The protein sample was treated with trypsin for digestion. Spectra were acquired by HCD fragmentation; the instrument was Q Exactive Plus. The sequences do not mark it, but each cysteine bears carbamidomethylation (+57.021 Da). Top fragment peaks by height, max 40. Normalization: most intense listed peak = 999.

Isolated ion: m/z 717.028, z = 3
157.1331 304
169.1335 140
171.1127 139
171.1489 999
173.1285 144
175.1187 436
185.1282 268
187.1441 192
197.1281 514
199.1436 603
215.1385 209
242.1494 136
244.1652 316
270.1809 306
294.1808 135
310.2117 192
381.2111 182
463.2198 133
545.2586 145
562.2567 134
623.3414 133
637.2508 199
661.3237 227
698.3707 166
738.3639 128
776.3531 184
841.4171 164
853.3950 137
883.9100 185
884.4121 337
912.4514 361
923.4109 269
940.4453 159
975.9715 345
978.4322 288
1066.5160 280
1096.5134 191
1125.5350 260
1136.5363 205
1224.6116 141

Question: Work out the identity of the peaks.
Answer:
m/z 294.1808: y2
m/z 381.2111: y3
m/z 623.3414: y5
m/z 738.3639: y6
m/z 853.3950: y7
m/z 1096.5134: y9
m/z 1224.6116: y10
m/z 883.9100: y14(2+)
m/z 940.4453: y15(2+)
m/z 975.9715: y16(2+)
m/z 199.1436: b2
m/z 270.1809: b3
m/z 171.1489: a2
m/z 463.2198: int AIYD
m/z 884.4121: y14(2+) 13C

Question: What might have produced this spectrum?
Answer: VVAIYDYTKDKDDELSFK [0.99]

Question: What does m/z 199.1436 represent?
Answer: That's b2 at m/z 199.1436, in other words the first 2 residues (VV), charge 1+.

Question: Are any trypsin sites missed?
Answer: 2 altogether: after K9 and K11.

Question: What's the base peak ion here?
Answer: Peak at m/z 171.1489, assigned a2: the first 2 residues (VV), charge 1+, minus CO.